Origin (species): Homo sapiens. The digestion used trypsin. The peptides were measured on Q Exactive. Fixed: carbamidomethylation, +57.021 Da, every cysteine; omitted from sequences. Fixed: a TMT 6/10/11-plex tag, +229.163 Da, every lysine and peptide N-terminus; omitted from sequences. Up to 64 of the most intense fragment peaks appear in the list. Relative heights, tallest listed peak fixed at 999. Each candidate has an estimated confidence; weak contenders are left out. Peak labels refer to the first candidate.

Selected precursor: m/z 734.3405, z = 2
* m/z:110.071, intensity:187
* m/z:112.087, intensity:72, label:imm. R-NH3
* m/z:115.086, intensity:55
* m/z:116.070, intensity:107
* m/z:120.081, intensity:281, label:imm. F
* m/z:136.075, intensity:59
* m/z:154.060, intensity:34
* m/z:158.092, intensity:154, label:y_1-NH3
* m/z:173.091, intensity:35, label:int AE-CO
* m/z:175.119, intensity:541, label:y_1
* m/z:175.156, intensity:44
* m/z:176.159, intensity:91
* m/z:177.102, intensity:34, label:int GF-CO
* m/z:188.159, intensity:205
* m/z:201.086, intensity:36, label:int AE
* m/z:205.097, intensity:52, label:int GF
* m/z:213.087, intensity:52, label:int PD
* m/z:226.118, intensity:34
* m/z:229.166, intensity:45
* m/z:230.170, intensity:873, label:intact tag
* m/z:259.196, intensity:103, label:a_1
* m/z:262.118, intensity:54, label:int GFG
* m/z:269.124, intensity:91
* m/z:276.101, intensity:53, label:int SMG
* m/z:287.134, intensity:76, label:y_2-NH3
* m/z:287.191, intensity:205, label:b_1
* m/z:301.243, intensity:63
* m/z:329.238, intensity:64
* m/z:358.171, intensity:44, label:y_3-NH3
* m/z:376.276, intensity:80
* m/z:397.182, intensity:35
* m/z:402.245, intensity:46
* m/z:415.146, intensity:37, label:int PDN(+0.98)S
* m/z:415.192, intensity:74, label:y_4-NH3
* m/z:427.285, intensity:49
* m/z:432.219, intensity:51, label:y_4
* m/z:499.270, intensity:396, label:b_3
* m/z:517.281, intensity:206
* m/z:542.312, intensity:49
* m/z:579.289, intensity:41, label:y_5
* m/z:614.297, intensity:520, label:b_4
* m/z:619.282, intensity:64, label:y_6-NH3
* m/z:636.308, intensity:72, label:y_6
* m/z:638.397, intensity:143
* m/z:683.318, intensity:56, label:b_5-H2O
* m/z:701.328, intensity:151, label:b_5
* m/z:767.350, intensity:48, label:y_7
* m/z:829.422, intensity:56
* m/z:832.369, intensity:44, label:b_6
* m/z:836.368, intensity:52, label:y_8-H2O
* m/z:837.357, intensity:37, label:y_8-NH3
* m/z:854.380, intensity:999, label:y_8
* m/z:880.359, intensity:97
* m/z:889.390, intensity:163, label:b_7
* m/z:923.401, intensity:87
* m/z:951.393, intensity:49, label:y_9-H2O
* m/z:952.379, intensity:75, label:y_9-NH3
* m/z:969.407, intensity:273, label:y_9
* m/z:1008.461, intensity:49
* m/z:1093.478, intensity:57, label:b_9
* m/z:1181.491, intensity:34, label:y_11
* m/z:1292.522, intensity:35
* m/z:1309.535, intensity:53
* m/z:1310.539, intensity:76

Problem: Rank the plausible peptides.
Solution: GPDN(+0.98)SMGFGAER
Estimated confidence: 0.99

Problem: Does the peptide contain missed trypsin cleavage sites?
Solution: The peptide contains none.